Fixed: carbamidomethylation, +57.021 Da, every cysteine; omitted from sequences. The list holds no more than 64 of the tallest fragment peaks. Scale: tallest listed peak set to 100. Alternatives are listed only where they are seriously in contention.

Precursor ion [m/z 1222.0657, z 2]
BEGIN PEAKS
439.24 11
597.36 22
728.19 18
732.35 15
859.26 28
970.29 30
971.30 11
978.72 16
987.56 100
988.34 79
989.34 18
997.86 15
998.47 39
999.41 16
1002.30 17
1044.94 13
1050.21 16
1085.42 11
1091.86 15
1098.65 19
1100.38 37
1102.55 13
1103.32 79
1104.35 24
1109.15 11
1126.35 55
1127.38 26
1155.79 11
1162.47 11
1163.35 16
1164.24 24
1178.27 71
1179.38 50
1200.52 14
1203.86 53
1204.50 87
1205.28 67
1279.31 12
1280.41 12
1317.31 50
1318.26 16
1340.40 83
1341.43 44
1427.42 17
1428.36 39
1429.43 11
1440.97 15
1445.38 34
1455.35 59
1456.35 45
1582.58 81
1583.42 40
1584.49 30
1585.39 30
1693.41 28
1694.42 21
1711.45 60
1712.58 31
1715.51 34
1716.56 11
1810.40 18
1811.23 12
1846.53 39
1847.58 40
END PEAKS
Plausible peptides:
1) ILQDYVEHQVDDEMMSAASQK(+6)	high
Modified residues: a heavy SILAC label on K21 | Formula: C96[13C]6H161N27O38S2 | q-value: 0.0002 | Organism: Mus musculus
Fragment matches: 728.19: y7 | 732.35: b6 | 859.26: y8 | 970.29: a8 | 987.56: y17²⁺ | 1044.94: y18²⁺ | 1103.32: y10 | 1104.35: y10 iso1 | 1109.15: b9-NH3 or y19²⁺ | 1126.35: b9 | 1127.38: b9 iso1 | 1317.31: y12 | 1318.26: y12 iso1 | 1340.40: b11 | 1341.43: b11 iso1 | 1427.42: y13-H2O or a12 | 1445.38: y13 | 1455.35: b12 | 1456.35: b12 iso1 | 1582.58: y14 | 1583.42: y14 iso1 | 1693.41: y15-H2O | 1694.42: y15-H2O iso1 | 1711.45: y15 | 1712.58: y15 iso1 | 1715.51: b14 | 1716.56: b14 iso1 | 1846.53: b15 | 1847.58: b15 iso1

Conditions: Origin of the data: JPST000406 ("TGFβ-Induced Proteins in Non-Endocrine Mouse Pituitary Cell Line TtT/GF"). The analysed material came from Mus musculus. Recorded for this sample: strain: TtT/GF; material: cultured cells; silac mix: vehicle (light) and TGFβ (heavy); fraction: fraction 2. Enzyme: trypsin. Source instrument: LTQ Orbitrap. Fragment masses are of low resolution, good to about 0.5 m/z.